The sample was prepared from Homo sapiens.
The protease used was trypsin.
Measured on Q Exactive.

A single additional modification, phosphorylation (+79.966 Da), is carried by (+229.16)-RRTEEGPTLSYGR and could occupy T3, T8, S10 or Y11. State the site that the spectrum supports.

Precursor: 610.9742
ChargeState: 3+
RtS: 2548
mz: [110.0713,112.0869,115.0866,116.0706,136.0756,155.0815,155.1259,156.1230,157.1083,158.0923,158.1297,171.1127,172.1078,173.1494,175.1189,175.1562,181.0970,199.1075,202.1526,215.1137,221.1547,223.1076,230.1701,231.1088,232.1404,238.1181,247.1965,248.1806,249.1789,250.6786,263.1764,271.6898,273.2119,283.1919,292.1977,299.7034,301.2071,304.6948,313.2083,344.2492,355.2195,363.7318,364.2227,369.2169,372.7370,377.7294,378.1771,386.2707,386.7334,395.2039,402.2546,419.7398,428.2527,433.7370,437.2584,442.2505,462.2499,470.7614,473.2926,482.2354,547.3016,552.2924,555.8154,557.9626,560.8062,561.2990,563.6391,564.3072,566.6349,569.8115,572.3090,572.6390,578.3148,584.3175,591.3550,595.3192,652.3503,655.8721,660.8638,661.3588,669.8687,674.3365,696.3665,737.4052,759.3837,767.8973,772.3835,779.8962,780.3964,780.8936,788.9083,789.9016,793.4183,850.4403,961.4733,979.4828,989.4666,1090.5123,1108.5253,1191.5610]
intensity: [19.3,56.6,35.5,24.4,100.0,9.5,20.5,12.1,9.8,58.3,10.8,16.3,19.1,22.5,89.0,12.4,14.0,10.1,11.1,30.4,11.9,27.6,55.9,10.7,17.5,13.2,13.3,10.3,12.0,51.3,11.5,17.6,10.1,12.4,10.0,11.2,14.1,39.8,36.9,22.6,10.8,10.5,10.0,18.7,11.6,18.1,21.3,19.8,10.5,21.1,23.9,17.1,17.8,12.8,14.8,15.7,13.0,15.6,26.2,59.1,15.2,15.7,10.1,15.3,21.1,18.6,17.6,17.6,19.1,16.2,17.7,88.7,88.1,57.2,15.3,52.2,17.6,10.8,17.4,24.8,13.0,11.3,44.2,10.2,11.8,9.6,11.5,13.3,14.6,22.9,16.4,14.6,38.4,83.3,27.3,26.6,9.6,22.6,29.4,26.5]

T3 is the site: (+229.16)-RRT(+79.97)EEGPTLSYGR. With the modification on T3 there is a fit to y6 at 696.3665, y7 at 793.4183 and y8 at 850.4403; with it on T8 there is not. The site that agrees with y4 at 482.2354, y5 at 595.3192 and y8 at 850.4403 is T3 and not S10. y4 at 482.2354, y5 at 595.3192 and y8 at 850.4403 can be matched with the modification on T3, but not with it on Y11.

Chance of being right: 99%
Fragment assignments:
112.0869,Imm-R-NH3
136.0756,Imm-Y
155.0815,internal GP
157.1083,y1-H2O
158.0923,y1-NH3
171.1127,internal PT-CO
175.1189,y1
181.0970,internal PT-H2O
199.1075,internal PT
215.1137,y2-NH3
230.1701,cleaved tag
232.1404,y2
263.1764,b2-NH3++
271.6898,b2++
313.2083,b3-H3PO4++
377.7294,b4-H3PO4++
378.1771,y3-NH3
386.2707,b1
395.2039,y3
442.2505,b5-H3PO4++
470.7614,b6-H3PO4++
482.2354,y4
569.8115,b8-H3PO4++
578.3148,precursor-H3PO4+++
595.3192,y5
669.8687,b10-H3PO4++
674.3365,y12-H3PO4++
696.3665,y6
793.4183,y7
850.4403,y8
961.4733,y9-H2O
979.4828,y9
1090.5123,y10-H2O
1108.5253,y10
1191.5610,y11-H3PO4